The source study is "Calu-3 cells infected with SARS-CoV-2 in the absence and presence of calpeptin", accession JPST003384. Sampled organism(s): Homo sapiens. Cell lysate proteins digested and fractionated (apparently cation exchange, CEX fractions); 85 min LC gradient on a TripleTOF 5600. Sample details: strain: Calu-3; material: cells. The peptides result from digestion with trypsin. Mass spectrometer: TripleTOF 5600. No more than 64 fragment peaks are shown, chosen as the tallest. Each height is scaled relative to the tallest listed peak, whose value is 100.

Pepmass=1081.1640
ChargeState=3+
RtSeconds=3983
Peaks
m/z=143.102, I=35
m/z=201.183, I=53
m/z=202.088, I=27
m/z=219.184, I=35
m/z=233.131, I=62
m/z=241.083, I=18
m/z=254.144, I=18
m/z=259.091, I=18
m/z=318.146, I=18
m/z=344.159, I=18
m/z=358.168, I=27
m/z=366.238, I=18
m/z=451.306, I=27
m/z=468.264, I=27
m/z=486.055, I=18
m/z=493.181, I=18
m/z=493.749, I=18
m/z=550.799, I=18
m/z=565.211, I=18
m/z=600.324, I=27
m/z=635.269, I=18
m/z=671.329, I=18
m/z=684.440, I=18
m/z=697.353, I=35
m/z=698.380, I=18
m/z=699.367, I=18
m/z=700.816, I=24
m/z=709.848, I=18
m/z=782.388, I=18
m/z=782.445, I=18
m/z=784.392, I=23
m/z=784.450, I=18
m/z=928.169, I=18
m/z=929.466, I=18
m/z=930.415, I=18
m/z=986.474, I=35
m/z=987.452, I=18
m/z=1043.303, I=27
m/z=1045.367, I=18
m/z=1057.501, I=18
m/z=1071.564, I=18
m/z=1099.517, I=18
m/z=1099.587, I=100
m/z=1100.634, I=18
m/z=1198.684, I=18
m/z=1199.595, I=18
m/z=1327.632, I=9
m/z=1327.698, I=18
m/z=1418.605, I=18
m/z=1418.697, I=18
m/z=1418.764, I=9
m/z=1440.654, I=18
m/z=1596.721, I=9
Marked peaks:
- 600.324: y2+
- 635.269: int PYTGTD
- 700.816: y10-H2O++
- 709.848: y10++
- 782.388: b4+
- 784.392: y4+
- 929.466: b5+
- 986.474: b6+
- 1057.501: y7+
- 1099.587: b7+
- 1327.698: b9+
ID: (itraq8)-YAQDFGLVEEAC(mmts)FPYTGTDSPC(mmts)K(itraq8) - 0.90
Modified residues: an iTRAQ 8-plex tag on the N-terminus, methylthio (MMTS) blocking on C12, methylthio (MMTS) blocking on C22 and an iTRAQ 8-plex tag on K23; Formula: C129[13C]14H213N31[15N]2O44S4; Error: -1.1 ppm; Intensity explained: 26%; Bond coverage: 9 of 22; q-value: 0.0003; Organism: Homo sapiens; Measured neutral mass: 3240.470 Da